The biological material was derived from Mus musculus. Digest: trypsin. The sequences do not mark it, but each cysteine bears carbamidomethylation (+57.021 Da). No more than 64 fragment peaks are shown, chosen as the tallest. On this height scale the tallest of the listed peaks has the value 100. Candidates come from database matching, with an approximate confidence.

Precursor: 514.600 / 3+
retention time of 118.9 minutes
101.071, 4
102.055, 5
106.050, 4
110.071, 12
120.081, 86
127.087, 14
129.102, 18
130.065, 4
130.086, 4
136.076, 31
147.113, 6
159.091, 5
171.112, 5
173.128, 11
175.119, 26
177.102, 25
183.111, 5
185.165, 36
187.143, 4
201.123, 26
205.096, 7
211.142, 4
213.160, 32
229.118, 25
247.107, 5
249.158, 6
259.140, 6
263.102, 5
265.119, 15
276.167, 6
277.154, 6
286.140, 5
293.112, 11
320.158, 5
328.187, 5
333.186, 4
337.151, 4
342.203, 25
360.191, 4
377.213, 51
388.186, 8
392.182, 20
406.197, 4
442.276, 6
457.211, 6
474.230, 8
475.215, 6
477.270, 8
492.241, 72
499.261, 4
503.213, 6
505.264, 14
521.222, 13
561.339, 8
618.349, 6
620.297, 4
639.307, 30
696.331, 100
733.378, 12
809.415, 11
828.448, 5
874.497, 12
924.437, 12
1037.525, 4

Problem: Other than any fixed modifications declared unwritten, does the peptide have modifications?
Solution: Negative.

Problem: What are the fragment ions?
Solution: immonium E (102.055); immonium F (120.081); immonium Y (136.076); internal IG (171.112); y_1+ (175.119); internal GF-CO (177.102); a_2+ (185.165); internal VE-CO (201.123); internal GF (205.096); b_2+ (213.160); internal VE (229.118); internal YL-CO (249.158); y_2-NH3+ (259.140); internal FD (263.102); internal EY-CO (265.119); y_2+ (276.167); internal YL (277.154); internal DIG (286.140); internal EY (293.112); y_5++ (320.158); b_3+ (342.203); y_3-NH3+ (360.191); y_3+ (377.213); internal EYL-H2O (388.186); internal VEY (392.182); internal EYL (406.197); y_4-H2O+ (474.230); y_4-NH3+ (475.215); a_4+ (477.270); y_4+ (492.241); b_4+ (505.264); internal EYLD (521.222); b_5+ (618.349); y_5+ (639.307); y_6+ (696.331); b_6+ (733.378); y_7+ (809.415); b_7-H2O+ (828.448); y_8+ (924.437); y_9+ (1037.525)

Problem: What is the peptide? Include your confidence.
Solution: IVEYLDIGFDTTR
Match probability: 99%

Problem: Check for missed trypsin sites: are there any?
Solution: No.

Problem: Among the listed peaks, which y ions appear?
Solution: y1, y2, y3, y4, y5, y6, y7, y8 and y9.